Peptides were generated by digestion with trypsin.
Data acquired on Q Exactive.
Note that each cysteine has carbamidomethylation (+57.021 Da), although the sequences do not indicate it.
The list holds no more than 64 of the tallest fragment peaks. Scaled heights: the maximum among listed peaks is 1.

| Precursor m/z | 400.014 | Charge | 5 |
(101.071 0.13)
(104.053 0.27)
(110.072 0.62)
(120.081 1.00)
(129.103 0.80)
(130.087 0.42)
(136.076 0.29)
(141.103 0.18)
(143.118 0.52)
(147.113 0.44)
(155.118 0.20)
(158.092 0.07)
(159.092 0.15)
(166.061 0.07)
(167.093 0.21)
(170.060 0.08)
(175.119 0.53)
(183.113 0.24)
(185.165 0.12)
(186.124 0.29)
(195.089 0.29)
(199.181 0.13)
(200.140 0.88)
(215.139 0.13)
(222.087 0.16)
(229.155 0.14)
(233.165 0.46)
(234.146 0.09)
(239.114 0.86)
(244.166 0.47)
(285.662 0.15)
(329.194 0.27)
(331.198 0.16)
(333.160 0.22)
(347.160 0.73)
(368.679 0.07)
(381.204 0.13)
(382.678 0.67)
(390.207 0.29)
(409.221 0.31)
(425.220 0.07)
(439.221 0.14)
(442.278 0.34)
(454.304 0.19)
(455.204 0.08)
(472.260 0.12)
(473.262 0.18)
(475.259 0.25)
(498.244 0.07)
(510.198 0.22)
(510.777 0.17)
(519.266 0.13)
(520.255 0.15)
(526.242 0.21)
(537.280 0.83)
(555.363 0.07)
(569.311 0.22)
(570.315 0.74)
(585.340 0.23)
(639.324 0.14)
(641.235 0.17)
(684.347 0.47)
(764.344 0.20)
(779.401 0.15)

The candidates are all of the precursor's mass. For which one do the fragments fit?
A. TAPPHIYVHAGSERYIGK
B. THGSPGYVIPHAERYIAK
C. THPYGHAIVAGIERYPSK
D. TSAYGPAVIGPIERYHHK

Selected: C, THPYGHAIVAGIERYPSK.

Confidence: high
Labelled peaks: [(147.113, "y1"), (234.146, "y2"), (331.198, "y3"), (779.401, "y6"), (390.207, "y6^2+"), (475.259, "y8^2+"), (510.777, "y9^2+"), (239.114, "b2"), (347.160, "b6^2+"), (764.344, "b7"), (382.678, "b7^2+"), (439.221, "b8^2+"), (129.103, "y1-18"), (130.087, "y1-17"), (381.204, "y6-18^2+"), (455.204, "internal HPYG"), (526.242, "internal PYGHA"), (639.324, "internal PYGHAI"), (110.072, "H immonium"), (136.076, "Y immonium")]